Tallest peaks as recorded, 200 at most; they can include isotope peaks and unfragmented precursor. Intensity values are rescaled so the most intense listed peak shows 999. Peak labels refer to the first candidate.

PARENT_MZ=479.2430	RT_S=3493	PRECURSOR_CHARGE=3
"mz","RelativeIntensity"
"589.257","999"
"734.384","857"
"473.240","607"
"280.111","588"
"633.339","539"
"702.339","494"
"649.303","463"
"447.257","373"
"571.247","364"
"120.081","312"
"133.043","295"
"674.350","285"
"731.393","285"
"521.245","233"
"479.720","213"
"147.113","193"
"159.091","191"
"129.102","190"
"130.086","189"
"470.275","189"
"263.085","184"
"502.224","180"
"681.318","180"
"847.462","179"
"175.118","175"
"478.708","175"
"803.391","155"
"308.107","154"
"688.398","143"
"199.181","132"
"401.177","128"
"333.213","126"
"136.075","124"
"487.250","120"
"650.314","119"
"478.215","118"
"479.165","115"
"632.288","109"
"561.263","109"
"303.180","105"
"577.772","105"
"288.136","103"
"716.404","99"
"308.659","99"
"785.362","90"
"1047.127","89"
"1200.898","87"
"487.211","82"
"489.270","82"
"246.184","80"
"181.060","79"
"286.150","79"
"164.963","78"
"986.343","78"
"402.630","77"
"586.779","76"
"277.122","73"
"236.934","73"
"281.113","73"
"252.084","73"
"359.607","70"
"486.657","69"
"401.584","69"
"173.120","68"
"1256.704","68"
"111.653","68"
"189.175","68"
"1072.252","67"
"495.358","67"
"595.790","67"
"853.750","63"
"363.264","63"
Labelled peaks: {"147.11": "y1", "246.18": "y2", "333.21": "y3", "447.26": "y4", "633.34": "y5", "734.38": "y6", "847.46": "y7", "286.15": "b2", "401.18": "b3", "502.22": "b4", "589.26": "b5", "702.34": "b6", "803.39": "b7", "129.10": "y1-H2O", "130.09": "y1-NH3", "308.66": "y5-NH3(2+)", "571.25": "b5-H2O", "561.26": "a5", "674.35": "a6", "473.24": "precursor-H2O(3+)", "288.14": "internal-TW", "159.09": "imm. W"}
Interpretation: [+42.0106]-RSDTSLTWNSVK
Estimated confidence: 99%
Mods: acetylation on the N-terminus
Precursor mass error: -2.2 ppm
Share of listed intensity explained: 50%
Bond coverage: 10 of 11
Protein: Lactotransferrin (LTF, P02788)
Position in protein: 462-473

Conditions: Sample origin: Homo sapiens. Digested with trypsin. MS/MS fragmentation: HCD.